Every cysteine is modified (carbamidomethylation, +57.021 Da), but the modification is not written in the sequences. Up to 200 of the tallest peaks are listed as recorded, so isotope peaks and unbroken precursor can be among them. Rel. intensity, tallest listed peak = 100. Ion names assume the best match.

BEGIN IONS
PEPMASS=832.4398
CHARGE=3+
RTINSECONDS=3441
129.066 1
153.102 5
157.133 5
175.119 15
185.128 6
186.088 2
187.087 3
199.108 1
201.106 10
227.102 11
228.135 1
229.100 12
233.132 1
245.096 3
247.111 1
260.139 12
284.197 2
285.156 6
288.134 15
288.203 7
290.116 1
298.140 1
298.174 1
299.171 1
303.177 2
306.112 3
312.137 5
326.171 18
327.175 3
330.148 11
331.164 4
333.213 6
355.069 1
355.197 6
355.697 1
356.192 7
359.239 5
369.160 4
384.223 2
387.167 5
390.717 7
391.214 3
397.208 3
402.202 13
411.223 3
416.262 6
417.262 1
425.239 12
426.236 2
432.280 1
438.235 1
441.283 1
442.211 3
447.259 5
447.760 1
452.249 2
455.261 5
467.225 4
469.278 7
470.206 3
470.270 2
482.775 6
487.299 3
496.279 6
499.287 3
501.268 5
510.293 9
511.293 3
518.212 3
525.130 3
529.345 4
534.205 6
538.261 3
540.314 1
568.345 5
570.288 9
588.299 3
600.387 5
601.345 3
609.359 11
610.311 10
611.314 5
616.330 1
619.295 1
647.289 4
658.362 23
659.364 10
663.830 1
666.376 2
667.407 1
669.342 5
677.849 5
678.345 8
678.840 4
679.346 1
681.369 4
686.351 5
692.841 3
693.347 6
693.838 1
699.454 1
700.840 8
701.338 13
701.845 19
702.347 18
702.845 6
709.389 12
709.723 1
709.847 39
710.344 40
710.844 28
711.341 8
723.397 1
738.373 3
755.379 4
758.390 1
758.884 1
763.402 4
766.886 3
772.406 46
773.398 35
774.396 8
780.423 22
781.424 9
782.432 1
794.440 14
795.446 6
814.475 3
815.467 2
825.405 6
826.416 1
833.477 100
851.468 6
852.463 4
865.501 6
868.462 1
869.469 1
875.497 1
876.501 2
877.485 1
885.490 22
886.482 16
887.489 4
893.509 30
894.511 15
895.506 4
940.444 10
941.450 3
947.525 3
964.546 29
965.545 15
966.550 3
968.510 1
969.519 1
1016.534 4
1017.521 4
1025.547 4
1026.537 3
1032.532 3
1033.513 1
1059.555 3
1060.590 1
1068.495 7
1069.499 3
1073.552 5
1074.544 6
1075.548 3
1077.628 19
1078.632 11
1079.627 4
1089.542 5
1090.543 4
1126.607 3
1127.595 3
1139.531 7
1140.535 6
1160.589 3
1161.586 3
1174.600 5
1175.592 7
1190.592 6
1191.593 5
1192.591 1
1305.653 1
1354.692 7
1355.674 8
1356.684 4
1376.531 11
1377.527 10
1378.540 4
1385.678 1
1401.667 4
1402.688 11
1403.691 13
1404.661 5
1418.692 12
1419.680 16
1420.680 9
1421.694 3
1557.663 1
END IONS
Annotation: 157.133 [a2], 175.119 [y1], 185.128 [b2], 284.197 [internal VAI], 285.156 [internal VGQ], 288.203 [y2], 290.116 [internal TGM], 298.140 [internal APE], 299.171 [internal QVA], 306.112 [internal M(ox)TG], 326.171 [internal PEV], 327.175 [internal PEV M+1], 356.192 [internal GQVA], 359.239 [y3], 384.223 [internal VVGQ], 397.208 [internal APEV], 411.223 [b4], 425.239 [internal PEVV], 470.270 [y4-NH3], 487.299 [y4], 510.293 [b5], 511.293 [b5 M+1], 534.205 [internal PM(ox)TGM], 601.345 [y5], 609.359 [b6], 647.289 [internal PM(ox)TGMI], 658.362 [y6], 659.364 [y6 M+1], 666.376 [b7], 677.849 [y13-CH4SO^2], 678.345 [y13-CH4SO^2 M+1], 678.840 [y13-CH4SO^2 M+2], 679.346 [y13-CH4SO^2 M+3], 700.840 [y13-H2O^2], 701.338 [y13-NH3^2], 701.845 [y13-NH3^2 M+1], 702.347 [y13-NH3^2 M+2], 702.845 [y13-NH3^2 M+3], 709.847 [y13^2], 710.344 [y13^2 M+1], 710.844 [y13^2 M+2], 711.341 [y13^2 M+3], 755.379 [y7-NH3], 772.406 [y7], 794.440 [b8], 795.446 [b8 M+1], 868.462 [y8-NH3], 869.469 [y8-NH3 M+1], 875.497 [b9-H2O], 885.490 [y8], 893.509 [b9], 894.511 [b9 M+1], 947.525 [b10-NH3], 964.546 [b10], 965.545 [b10 M+1], 966.550 [b10 M+2], 1016.534 [y9], 1073.552 [y10], 1077.628 [b11], 1078.632 [b11 M+1], 1079.627 [b11 M+2], 1174.600 [y11], 1354.692 [y13-CH4SO], 1401.667 [y13-NH3], 1418.692 [y13]
Plausible peptides:
1. IAPEVVGQVAIPM(ox)TGMINGNQAIR: 90%
2. IAPEVVGQVAIPMTGM(ox)INGNQAIR: 10%
Modified residues: oxidation on M13; Theoretical neutral mass: 2494.3036 Da; Neutral mass: 2494.298 Da; Order taken from the database: I1-A2, P3-E4, P12-M13

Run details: Sample origin: Homo sapiens. Fragmented by HCD.